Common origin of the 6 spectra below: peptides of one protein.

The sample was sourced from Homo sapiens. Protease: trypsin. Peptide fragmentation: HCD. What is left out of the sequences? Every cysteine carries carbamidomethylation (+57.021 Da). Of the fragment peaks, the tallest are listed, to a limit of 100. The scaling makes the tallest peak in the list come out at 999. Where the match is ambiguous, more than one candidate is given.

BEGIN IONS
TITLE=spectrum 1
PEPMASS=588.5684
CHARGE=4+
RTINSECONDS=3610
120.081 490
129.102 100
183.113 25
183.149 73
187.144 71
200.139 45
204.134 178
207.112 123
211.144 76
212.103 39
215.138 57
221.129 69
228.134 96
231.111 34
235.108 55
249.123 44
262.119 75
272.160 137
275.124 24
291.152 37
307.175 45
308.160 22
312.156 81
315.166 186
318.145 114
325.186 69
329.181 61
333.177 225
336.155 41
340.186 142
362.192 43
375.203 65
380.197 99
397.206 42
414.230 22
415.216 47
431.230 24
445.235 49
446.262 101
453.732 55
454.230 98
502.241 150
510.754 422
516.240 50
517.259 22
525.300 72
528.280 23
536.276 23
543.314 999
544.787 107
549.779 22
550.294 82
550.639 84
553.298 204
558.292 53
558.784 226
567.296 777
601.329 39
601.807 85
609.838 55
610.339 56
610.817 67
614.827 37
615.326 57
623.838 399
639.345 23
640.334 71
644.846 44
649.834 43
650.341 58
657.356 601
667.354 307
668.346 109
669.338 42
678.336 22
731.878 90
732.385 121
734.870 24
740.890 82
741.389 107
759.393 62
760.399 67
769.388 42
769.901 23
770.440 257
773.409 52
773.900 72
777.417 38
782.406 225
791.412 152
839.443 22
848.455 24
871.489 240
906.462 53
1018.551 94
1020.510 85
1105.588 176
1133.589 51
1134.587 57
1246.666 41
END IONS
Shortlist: {"NKHHEIFNLLSFTLNPLEGK": 0.99}
Ion assignments:
- 120.08: Imm-F
- 129.10: y(1)-H2O
- 183.15: int PL-CO
- 187.14: int TL-CO
- 200.14: int NL-CO
- 204.13: y(2)
- 207.11: int SF-CO
- 211.14: int PL
- 212.10: int NP
- 215.14: int TL
- 221.13: int FT-CO
- 228.13: int NL
- 231.11: int FT-H2O
- 235.11: int SF
- 249.12: int FT
- 262.12: int FN
- 272.16: y(5)++
- 275.12: int HH
- 315.17: y(3)-H2O
- 318.15: int SFT-H2O
- 325.19: int LNP
- 329.18: y(6)++
- 333.18: y(3)
- 336.16: int SFT
- 340.19: int PLE
- 362.19: b(3)-H2O
- 375.20: int IFN
- 397.21: int PLEG
- 445.24: b(11)+++
- 446.26: y(4)
- 453.73: b(7)++
- 454.23: int NPLE
- 502.24: b(8)-NH3++
- 510.75: b(8)++
- 517.26: b(4)
- 525.30: y(5)-H2O
- 543.31: y(5)
- 544.79: y(10)-NH3++
- 553.30: y(10)++
- 558.29: b(9)-H2O++
- 558.78: b(9)-NH3++
- 567.30: b(9)++
- 601.33: y(11)-NH3++
- 609.84: y(11)++
- 610.34: y(11)++ iso1
- 614.83: b(10)-H2O++
- 615.33: b(10)-NH3++
- 623.84: b(10)++
- 639.35: y(6)-H2O
- 640.33: y(6)-NH3
- 657.36: y(6)
- 667.35: b(11)++
- 731.88: b(12)-H2O++
- 732.39: b(12)-H2O++ iso1
- 740.89: b(12)++
- 741.39: b(12)++ iso1
- 759.39: b(6)
- 770.44: y(7)
- 782.41: b(13)-H2O++
- 791.41: b(13)++
- 839.44: b(14)-NH3++
- 871.49: y(8)
- 906.46: b(7)
- 1018.55: y(9)
- 1020.51: b(8)
- 1105.59: y(10)
- 1133.59: b(9)
- 1134.59: b(9) iso1
- 1246.67: b(10)

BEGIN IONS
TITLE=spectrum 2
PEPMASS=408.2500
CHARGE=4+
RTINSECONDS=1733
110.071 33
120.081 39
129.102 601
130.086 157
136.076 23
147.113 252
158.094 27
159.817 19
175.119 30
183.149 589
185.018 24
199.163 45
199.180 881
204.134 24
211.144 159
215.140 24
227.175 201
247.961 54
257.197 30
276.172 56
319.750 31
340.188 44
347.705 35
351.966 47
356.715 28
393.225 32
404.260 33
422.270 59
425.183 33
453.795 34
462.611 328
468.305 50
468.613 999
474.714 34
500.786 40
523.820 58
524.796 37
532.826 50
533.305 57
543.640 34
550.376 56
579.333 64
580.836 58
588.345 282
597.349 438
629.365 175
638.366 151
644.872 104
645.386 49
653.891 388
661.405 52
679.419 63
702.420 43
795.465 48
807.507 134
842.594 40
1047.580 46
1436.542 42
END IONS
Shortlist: {"LLPIEEKKEKFKK": 0.90}
Ion assignments:
- 120.08: Imm-F
- 129.10: y(1)-H2O
- 130.09: y(1)-NH3
- 147.11: y(1)
- 183.15: int LP-CO
- 199.18: a(2)
- 211.14: int LP
- 227.18: b(2)
- 257.20: y(2)-H2O
- 276.17: int KF
- 340.19: int PIE
- 404.26: y(6)++
- 422.27: y(3)
- 468.31: y(7)++
- 468.61: y(11)+++
- 523.82: y(8)-H2O++
- 532.83: y(8)++
- 533.31: int KEKF
- 550.38: y(4)
- 588.35: y(9)-H2O++
- 597.35: y(9)++
- 645.39: y(10)-NH3++
- 653.89: y(10)++
- 661.41: y(5)-H2O
- 679.42: y(5)
- 702.42: y(11)++
- 807.51: y(6)

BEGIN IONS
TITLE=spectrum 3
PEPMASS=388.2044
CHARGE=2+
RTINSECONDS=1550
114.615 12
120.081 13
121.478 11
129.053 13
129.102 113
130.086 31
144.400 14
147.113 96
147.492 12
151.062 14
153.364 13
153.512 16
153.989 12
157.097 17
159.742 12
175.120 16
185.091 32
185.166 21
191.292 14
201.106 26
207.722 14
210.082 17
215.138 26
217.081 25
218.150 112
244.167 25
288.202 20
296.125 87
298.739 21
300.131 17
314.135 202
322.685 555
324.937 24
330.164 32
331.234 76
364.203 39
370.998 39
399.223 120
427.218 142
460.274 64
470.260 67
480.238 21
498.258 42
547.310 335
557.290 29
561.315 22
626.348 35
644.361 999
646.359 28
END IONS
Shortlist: {"MPSEIAK": 0.99}
Ion assignments:
- 129.10: y(1)-H2O
- 130.09: y(1)-NH3
- 147.11: y(1)
- 157.10: int PS-CO
- 185.09: int PS
- 201.11: a(2)
- 217.08: int SE
- 218.15: y(2)
- 296.13: int PSE-H2O
- 314.14: int PSE
- 322.69: y(6)++
- 330.16: int SEI
- 331.23: y(3)
- 427.22: int PSEI
- 460.27: y(4)
- 498.26: int PSEIA
- 547.31: y(5)
- 626.35: y(6)-H2O
- 644.36: y(6)

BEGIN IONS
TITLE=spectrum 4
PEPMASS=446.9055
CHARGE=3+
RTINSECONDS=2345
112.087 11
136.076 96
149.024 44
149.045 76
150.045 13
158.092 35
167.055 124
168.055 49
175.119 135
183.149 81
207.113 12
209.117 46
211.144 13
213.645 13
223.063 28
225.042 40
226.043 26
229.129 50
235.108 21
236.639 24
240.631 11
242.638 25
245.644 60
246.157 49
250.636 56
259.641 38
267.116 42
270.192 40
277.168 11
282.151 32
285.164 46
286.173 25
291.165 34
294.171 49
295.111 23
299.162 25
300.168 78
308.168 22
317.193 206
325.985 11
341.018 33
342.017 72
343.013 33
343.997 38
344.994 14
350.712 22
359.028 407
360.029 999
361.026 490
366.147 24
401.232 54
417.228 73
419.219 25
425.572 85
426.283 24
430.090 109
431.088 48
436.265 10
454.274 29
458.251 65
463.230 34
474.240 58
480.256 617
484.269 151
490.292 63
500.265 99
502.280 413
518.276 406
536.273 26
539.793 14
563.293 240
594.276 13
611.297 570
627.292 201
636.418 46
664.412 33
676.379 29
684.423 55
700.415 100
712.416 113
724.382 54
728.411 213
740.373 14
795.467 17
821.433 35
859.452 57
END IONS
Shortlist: {"RLM[Oxidation]TPIMYAAR": 0.99}
Ion assignments:
- 112.09: Imm-R-NH3
- 136.08: Imm-Y
- 158.09: y(1)-NH3
- 175.12: y(1)
- 209.12: b(3)++
- 229.13: y(2)-NH3
- 240.63: y(4)++
- 246.16: y(2)
- 250.64: b(4)-H2O++
- 259.64: b(4)++
- 270.19: b(2)
- 299.16: b(5)-H2O++
- 300.17: y(3)-NH3
- 308.17: b(5)++
- 317.19: y(3)
- 366.15: int MYA
- 417.23: b(3)
- 425.57: prec-CH4SO+++
- 454.27: b(4)-CH4SO
- 463.23: y(4)-NH3
- 480.26: y(4)
- 500.27: b(4)-H2O
- 518.28: b(4)
- 594.28: y(5)-NH3
- 611.30: y(5)
- 664.41: b(6)-CH4SO
- 700.42: a(6)
- 724.38: y(6)
- 728.41: b(6)
- 821.43: y(7)
- 859.45: b(7)

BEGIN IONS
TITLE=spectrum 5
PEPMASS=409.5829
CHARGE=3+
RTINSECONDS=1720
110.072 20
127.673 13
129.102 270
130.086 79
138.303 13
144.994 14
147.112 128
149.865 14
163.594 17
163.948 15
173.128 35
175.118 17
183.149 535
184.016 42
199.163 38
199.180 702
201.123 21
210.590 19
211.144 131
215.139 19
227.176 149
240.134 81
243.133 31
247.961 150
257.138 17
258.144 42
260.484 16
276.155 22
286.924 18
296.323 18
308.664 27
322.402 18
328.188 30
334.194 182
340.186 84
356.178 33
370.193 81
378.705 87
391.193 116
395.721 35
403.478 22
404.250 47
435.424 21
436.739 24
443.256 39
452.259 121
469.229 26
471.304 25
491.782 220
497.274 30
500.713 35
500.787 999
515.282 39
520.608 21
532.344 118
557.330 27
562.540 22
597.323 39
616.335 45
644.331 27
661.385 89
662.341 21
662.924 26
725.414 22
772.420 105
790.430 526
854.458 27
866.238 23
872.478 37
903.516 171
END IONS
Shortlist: {"LLPIEEKKEK": 0.99}
Ion assignments:
- 129.10: y(1)-H2O
- 130.09: y(1)-NH3
- 147.11: y(1)
- 183.15: int LP-CO
- 199.18: a(2)
- 211.14: int LP
- 215.14: int IE-CO
- 227.18: b(2)
- 243.13: int IE
- 258.14: y(2)-H2O
- 276.16: y(2)
- 334.19: y(8)+++
- 340.19: int PIE
- 395.72: y(6)++
- 404.25: y(3)
- 443.26: y(7)-H2O++
- 452.26: y(7)++
- 469.23: int PIEE
- 491.78: y(8)-H2O++
- 500.79: y(8)++
- 515.28: int EEKK
- 532.34: y(4)
- 557.33: y(9)++
- 597.32: int PIEEK
- 661.39: y(5)
- 725.41: int PIEEKK
- 772.42: y(6)-H2O
- 790.43: y(6)
- 903.52: y(7)

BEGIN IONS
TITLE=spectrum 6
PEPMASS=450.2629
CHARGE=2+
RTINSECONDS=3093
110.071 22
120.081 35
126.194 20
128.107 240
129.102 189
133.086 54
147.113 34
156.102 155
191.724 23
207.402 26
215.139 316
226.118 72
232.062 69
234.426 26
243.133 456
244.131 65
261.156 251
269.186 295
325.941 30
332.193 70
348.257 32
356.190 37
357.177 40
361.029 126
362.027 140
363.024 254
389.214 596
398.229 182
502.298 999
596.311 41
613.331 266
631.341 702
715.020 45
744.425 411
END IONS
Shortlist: {"[Acetyl]-LLELGANK": 0.99}
Ion assignments:
- 128.11: a(1)
- 129.10: y(1)-H2O
- 147.11: y(1)
- 156.10: b(1)
- 215.14: int LE-CO
- 243.13: int LE
- 244.13: y(2)-NH3
- 261.16: y(2)
- 269.19: b(2)
- 332.19: y(3)
- 356.19: int LGAN
- 389.21: y(4)
- 398.23: b(3)
- 502.30: y(5)
- 613.33: y(6)-H2O
- 631.34: y(6)
- 744.43: y(7)

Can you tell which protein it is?
Ankyrin repeat, SAM and basic leucine zipper domain-containing protein 1 (ASZ1, Q8WWH4).

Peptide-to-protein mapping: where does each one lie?
LLPIEEKKEK (40-49), LLPIEEKKEKFKK (40-52), RLMTPIMYAAR (148-158), LLELGANK (201-208), MPSEIAK (217-223), NKHHEIFNLLSFTLNPLEGK (225-244).

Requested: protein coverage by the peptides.
The sequence coverage is 59 of 475 residues, equal to 12%.